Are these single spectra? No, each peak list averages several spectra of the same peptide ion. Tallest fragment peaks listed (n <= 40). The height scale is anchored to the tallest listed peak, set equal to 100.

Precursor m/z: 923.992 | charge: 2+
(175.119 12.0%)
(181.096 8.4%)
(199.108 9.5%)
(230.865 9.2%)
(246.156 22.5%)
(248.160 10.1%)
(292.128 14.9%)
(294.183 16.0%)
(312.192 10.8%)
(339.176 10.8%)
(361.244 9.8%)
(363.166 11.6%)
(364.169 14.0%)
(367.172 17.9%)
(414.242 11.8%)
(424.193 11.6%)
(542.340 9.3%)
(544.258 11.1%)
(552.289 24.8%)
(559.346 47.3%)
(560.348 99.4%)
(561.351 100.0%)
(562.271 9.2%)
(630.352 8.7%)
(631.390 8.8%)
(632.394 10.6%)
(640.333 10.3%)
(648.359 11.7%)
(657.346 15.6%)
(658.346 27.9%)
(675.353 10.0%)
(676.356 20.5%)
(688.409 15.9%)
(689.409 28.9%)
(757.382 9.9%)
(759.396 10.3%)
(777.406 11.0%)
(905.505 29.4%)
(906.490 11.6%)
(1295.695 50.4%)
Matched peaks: y13 1295.695; b6 552.289; y2 246.156; b4 367.172; y1 175.119; b5 424.193; a4 339.176; y7 757.382
Sequence: ASAHGKPSGILAPVEADAR
Certainty: 90%
PTMs: none | Intensity explained: 20% | Bonds covered: 6 of 18 | Residues the ladder does not order: A1-H4, P7-A12, P13-D17

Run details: The biological material was derived from Escherichia coli. Fragmentation mode: HCD.